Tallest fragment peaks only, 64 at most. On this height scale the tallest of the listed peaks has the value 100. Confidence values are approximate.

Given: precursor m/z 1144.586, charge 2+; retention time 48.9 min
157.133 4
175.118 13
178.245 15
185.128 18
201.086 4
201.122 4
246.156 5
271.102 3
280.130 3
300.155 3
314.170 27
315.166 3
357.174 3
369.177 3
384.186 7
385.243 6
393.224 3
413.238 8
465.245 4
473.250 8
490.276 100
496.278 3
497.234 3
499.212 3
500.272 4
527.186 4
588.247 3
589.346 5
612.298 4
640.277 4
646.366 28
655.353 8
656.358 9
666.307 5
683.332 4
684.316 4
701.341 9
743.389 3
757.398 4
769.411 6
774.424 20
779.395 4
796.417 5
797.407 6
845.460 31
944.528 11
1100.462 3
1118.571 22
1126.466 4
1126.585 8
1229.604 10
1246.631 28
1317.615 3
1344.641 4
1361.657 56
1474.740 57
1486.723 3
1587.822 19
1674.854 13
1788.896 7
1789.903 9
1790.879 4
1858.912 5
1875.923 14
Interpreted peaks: 175.118: y1, 246.156: y2, 393.224: y3, 490.276: y4, 589.346: y5, 646.366: y6, 774.424: y7, 845.460: y8, 944.528: y9, 1118.571: y10, 1246.631: y11, 1361.657: y12, 1474.740: y13, 1587.822: y14, 1674.854: y15, 1788.896: y16, 1875.923: y17, 185.128: b2, 314.170: b3, 413.238: b4, 500.272: b5, 701.341: b7, 1344.641: b12, 473.250: y4-NH3, 757.398: y7-NH3, 1229.604: y11-NH3, 1858.912: y17-NH3, 683.332: b7-H2O, 684.316: b7-NH3, 796.417: b8-H2O, 797.407: b8-NH3, 157.133: a2, 385.243: a4, 201.086: int(AE), 201.122: int(SI), 300.155: int(AEV), 315.166: int(NSI), 357.174: int(IDQ), 1789.903: y16 13C
Putative peptide: LAEVSNSIIDQC[Propionamide]VAQGVPFAR, 0.90
PTMs: propionamide on C12
Chemical formula: C99H162N28O32S
Calculated monoisotopic mass: 2287.1631 Da
Intensity explained: 83%
Bond coverage: 19 of 20
Observed mass: 2287.157 Da
Order not fixed by the main ion series: L1-A2

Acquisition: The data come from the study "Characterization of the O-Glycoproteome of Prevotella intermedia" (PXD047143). The biological source of the sample is Prevotella intermedia ATCC 25611 = DSM 20706. The sample: strain: ATCC 25611. The peptides result from digestion with trypsin. Instrument used: Orbitrap Fusion Lumos.